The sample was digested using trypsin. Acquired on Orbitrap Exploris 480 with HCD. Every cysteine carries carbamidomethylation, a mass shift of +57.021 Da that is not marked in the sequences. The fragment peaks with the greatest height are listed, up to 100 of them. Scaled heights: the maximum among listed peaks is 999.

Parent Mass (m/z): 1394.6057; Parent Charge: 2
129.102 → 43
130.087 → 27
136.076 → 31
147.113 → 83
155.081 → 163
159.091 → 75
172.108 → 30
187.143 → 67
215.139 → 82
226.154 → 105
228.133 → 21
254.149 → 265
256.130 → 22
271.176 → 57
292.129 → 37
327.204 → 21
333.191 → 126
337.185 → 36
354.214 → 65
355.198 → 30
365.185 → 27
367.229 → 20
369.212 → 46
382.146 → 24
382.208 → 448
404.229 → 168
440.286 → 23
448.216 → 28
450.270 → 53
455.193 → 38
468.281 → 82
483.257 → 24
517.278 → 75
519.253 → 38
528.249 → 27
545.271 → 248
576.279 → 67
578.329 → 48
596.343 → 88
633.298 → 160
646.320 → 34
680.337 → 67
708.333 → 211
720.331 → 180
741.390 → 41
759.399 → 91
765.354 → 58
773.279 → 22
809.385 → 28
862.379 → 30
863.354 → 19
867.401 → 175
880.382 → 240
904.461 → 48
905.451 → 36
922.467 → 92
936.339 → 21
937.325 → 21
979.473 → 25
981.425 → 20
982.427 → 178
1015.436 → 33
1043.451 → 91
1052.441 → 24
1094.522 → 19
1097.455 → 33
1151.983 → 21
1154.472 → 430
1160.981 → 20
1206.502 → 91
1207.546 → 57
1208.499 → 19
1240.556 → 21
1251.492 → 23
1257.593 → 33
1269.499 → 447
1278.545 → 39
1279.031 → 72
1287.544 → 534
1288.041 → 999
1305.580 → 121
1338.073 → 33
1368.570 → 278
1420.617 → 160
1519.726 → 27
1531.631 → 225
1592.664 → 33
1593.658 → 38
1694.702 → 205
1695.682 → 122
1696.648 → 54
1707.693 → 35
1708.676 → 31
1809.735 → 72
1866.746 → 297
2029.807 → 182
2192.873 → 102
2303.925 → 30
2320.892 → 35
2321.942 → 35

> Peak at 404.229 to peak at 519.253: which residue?
The gap is 115.024, which matches aspartate (D), residue mass 115.027.

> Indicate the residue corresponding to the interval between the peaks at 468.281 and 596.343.
gap=128.062; residue=glutamine (Q); residue mass=128.059

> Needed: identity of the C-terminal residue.
K = lysine.

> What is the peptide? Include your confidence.
#1 ITPGVQYYGDYYVDGDDFSGGDAWK, very high

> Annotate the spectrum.
147.113 -> y1+, 333.191 -> y2+, 404.229 -> y3+, 519.253 -> y4+, 576.279 -> y5+, 633.298 -> y6+, 720.331 -> y7+, 867.401 -> y8+, 982.427 -> y9+, 1097.455 -> y10+, 1154.472 -> y11+, 1269.499 -> y12+, 1368.570 -> y13+, 1531.631 -> y14+, 1694.702 -> y15+, 1809.735 -> y16+, 1866.746 -> y17+, 2029.807 -> y18+, 2192.873 -> y19+, 1160.981 -> y20++, 1287.544 -> y23++, 1338.073 -> y24++, 215.139 -> b2+, 369.212 -> b4+, 468.281 -> b5+, 596.343 -> b6+, 759.399 -> b7+, 922.467 -> b8+, 979.473 -> b9+, 1094.522 -> b10+, 1257.593 -> b11+, 1519.726 -> b13+, 129.102 -> y1-H2O+, 130.087 -> y1-NH3+, 1251.492 -> y12-H2O+, 2303.925 -> y20-NH3+, 1278.545 -> y23-H2O++, 1279.031 -> y23-NH3++, 450.270 -> b5-H2O+, 578.329 -> b6-H2O+, 741.390 -> b7-H2O+, 904.461 -> b8-H2O+, 905.451 -> b8-NH3+, 1240.556 -> b11-NH3+, 187.143 -> a2+, 440.286 -> a5+, 155.081 -> internal PG, 228.133 -> internal VQ, 254.149 -> internal PGV, 256.130 -> internal TPG, 292.129 -> internal QY, 355.198 -> internal TPGV, 382.208 -> internal PGVQ, 448.216 -> internal GVQY, 455.193 -> internal QYY, 545.271 -> internal PGVQY, 708.333 -> internal PGVQYY, 136.076 -> Imm-Y, 159.091 -> Imm-W, 1288.041 -> y23++ isotope

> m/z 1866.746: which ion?
The peak at m/z 1866.746 is the ion y17+, which here means the last 17 residues (GDYYVDGDDFSGGDAWK), charge 1+.

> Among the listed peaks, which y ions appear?
y1, y2, y3, y4, y5, y6, y7, y8, y9, y10, y11, y12, y13, y14, y15, y16, y17, y18, y19, y20, y23 and y24.